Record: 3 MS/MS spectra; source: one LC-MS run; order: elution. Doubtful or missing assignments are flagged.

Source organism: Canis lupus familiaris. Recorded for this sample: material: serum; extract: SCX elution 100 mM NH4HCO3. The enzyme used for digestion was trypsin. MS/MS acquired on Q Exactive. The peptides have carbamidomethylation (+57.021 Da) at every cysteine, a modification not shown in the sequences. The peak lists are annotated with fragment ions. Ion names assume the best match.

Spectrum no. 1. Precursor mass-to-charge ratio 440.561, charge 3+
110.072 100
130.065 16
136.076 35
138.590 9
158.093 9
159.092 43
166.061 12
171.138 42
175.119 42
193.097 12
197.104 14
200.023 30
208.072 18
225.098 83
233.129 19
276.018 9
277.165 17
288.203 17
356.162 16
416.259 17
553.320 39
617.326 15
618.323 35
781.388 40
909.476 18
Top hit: unknown

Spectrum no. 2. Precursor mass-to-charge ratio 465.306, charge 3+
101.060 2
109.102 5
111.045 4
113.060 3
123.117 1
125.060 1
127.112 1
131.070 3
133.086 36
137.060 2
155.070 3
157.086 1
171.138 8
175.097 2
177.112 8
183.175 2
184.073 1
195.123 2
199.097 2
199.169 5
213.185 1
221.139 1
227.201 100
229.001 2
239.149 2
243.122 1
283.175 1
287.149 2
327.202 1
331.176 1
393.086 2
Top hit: no confident match

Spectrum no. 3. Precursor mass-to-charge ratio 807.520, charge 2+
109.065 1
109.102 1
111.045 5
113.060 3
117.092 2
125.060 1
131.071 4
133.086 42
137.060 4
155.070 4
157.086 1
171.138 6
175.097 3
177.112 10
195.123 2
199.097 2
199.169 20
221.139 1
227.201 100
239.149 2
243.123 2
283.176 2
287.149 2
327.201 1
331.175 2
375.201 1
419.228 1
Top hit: no peptide assigned